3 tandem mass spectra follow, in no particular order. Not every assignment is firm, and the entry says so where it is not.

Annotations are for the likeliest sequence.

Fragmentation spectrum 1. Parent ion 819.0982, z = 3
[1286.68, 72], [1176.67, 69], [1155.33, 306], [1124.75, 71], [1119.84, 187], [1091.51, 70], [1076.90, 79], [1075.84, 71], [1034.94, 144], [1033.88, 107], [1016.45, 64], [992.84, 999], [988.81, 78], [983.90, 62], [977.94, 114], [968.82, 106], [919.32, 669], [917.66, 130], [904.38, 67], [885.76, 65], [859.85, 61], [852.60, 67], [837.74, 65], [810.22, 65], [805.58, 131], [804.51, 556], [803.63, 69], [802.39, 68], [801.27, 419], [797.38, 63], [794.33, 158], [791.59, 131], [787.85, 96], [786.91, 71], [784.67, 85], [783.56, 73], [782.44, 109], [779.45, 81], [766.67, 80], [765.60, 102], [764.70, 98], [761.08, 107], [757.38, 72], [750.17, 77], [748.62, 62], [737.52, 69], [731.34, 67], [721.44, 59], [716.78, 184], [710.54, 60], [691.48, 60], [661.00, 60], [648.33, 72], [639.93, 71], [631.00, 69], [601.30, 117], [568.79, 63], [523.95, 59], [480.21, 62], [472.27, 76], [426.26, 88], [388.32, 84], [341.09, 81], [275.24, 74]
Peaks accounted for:
| m/z | ion |
|---|---|
| 275.24 | y3 |
| 341.09 | b3-H2O |
| 388.32 | y4 |
| 472.27 | b4 |
| 601.30 | b5-H2O |
| 761.08 | b14-H2O++ |
| 782.44 | b6 |
| 794.33 | y16++ |
| 804.51 | y8 |
| 805.58 | y8 isotope |
| 837.74 | y17++ |
| 917.66 | y9 |
| 919.32 | y18++ |
| 977.94 | b18++ |
| 988.81 | y10 |
| 992.84 | y19++ |
| 1034.94 | b19++ |
| 1075.84 | y11 |
| 1119.84 | b21++ |
| 1155.33 | b22++ |
| 1176.67 | y12 |
Suggested sequence: EN(+0.98)NIFYSPISITSALGM(+15.99)VLLGAK, probability 0.55; or ENN(+0.98)IFYSPISITSALGM(+15.99)VLLGAK, probability 0.40
Positional isomers that this scan does not fully resolve.

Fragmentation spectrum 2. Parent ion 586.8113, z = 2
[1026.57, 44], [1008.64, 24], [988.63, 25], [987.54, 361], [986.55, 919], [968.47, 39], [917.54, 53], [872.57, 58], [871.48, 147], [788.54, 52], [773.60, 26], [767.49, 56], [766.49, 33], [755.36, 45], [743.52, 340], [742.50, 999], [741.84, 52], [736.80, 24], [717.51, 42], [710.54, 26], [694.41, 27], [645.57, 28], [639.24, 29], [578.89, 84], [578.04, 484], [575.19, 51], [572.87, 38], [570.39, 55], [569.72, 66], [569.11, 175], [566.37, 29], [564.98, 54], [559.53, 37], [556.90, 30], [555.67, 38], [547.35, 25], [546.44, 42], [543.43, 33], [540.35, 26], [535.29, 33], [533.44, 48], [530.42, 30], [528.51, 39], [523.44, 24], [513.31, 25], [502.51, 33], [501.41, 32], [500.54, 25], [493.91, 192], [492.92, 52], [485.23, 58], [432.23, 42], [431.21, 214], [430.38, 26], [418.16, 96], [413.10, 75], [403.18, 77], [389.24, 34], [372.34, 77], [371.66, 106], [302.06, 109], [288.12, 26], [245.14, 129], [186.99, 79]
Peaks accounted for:
| m/z | ion |
|---|---|
| 186.99 | b2 |
| 302.06 | b3 |
| 371.66 | y7++ |
| 403.18 | a4 |
| 413.10 | b4-H2O |
| 418.16 | y4 |
| 431.21 | b4 |
| 432.23 | b4 isotope |
| 493.91 | y9++ |
| 546.44 | y5 |
| 578.04 | precursor-H2O++ |
| 742.50 | y7 |
| 743.52 | y7 isotope |
| 755.36 | b7 |
| 871.48 | y8 |
| 872.57 | y8 isotope |
| 968.47 | y9-H2O |
| 986.55 | y9 |
| 987.54 | y9 isotope |
| 1008.64 | b10-H2O |
| 1026.57 | b10 |
Suggested sequence: SVDQ(+0.98)PVQTGLK, probability 0.99

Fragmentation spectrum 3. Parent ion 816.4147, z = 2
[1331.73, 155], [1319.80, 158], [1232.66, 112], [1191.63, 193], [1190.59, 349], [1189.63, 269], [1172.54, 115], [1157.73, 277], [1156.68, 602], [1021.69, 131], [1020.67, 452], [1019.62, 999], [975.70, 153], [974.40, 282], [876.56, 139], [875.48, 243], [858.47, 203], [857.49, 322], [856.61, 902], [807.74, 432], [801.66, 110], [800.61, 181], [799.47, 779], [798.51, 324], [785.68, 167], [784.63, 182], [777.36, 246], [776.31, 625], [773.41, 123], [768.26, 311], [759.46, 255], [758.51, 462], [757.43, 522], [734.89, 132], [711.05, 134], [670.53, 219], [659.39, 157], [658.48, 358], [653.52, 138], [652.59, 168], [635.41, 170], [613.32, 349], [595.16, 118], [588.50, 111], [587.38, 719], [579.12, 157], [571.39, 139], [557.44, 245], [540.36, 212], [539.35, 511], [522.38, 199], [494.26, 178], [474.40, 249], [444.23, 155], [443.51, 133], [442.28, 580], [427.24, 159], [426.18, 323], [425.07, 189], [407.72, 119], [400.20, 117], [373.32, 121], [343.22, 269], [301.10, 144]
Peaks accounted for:
| m/z | ion |
|---|---|
| 442.28 | y4 |
| 571.39 | y5 |
| 579.12 | y10++ |
| 613.32 | b5 |
| 658.48 | y6 |
| 659.39 | y6 isotope |
| 711.05 | y12++ |
| 757.43 | y7 |
| 768.26 | y13++ |
| 776.31 | b6 |
| 777.36 | b6 isotope |
| 807.74 | precursor-H2O++ |
| 856.61 | y8 |
| 857.49 | y8 isotope |
| 875.48 | b7 |
| 876.56 | b7 isotope |
| 974.40 | b8 |
| 1019.62 | y9 |
| 1020.67 | y9 isotope |
| 1156.68 | y10 |
| 1157.73 | y10 isotope |
| 1172.54 | b10-H2O |
| 1190.59 | b10 |
| 1191.63 | b10 isotope |
| 1319.80 | y11 |
Suggested sequence: PNTYHYVVSEPLGR, probability 0.99

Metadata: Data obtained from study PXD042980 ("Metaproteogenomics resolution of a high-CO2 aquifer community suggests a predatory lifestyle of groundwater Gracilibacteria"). Metaproteogenomics of a high-CO2 cold-water geyser groundwater community enriched in Gracilibacteria, sampled over a 12-day time series. Groundwater was sequentially filtered onto 0.2-µm and 0.1-µm filters; metaproteomes were measured for a time series of 0.2-µm filters, pooled size fractions and a bulk 0.1-µm filter to infer Gracilibacteria lifestyle from expressed proteins. Sample details: organism: groundwater microbial community; material: filtered groundwater biomass; setting: high-CO2 cold-water geyser groundwater; extract: SDS protein extract, in-gel tryptic digest. The proteins underwent trypsin digestion. Instrument used: LTQ Orbitrap Elite. Fragmentation used: CID. Fragment tolerance: 0.5 m/z.